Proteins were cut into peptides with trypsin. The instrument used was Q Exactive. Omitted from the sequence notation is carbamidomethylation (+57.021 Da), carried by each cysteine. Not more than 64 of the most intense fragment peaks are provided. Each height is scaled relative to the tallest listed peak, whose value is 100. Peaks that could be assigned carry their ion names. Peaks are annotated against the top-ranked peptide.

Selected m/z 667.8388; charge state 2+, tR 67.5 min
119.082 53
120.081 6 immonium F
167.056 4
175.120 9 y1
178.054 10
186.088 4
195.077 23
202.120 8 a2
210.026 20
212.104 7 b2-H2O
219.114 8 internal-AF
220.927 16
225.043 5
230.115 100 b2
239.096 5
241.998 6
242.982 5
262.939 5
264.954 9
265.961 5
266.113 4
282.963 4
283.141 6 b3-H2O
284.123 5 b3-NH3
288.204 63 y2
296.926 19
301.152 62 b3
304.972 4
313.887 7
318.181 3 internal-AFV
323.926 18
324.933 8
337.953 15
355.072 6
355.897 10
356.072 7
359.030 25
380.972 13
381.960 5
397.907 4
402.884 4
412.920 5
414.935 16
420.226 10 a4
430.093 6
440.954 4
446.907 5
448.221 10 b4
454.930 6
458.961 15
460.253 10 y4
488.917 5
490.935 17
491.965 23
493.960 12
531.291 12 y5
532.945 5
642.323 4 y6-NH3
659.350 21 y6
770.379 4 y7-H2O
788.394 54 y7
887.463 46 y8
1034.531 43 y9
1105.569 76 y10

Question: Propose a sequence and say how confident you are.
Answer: TQAFVEQAGDLR
Confidence: almost certain

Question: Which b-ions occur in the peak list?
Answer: b2, b3 and b4.